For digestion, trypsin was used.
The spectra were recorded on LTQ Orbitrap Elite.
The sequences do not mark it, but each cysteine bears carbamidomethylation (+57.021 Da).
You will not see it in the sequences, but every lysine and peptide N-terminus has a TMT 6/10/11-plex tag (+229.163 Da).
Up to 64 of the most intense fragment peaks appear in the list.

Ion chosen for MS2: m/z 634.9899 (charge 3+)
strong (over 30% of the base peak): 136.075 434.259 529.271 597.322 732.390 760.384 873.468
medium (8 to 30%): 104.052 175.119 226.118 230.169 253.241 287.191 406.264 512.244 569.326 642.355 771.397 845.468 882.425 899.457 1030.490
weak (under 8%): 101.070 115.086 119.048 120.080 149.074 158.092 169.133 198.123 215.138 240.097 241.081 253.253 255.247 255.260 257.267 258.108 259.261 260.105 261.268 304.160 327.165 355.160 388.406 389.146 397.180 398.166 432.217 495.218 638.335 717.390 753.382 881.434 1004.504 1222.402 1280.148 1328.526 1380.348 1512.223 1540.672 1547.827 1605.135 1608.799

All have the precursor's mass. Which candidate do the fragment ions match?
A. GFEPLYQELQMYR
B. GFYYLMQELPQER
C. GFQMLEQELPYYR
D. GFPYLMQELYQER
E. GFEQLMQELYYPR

B, GFYYLMQELPQER. b and y ions that find a matching peak: 3 for A, 14 for B, 3 for C, 5 for D and 3 for E.

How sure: 0.99
Interpreted peaks:
101.070  imm(Q)
104.052  imm(M)
120.080  imm(F)
136.075  imm(Y)
158.092  y1-17
175.119  y1
198.123  internal PQ-28
226.118  internal PQ
230.169  cleaved tag
240.097  internal QE-18
258.108  internal QE
260.105  internal MQ
287.191  b1
304.160  y2
355.160  internal PQE
389.146  internal MQE
406.264  a2
432.217  y3
434.259  b2
512.244  y4-17
529.271  y4
569.326  a3
597.322  b3
642.355  y5
732.390  a4
753.382  y6-18
760.384  b4
771.397  y6
845.468  a5
873.468  b5
882.425  y7-17
899.457  y7
1004.504  b6
1030.490  y8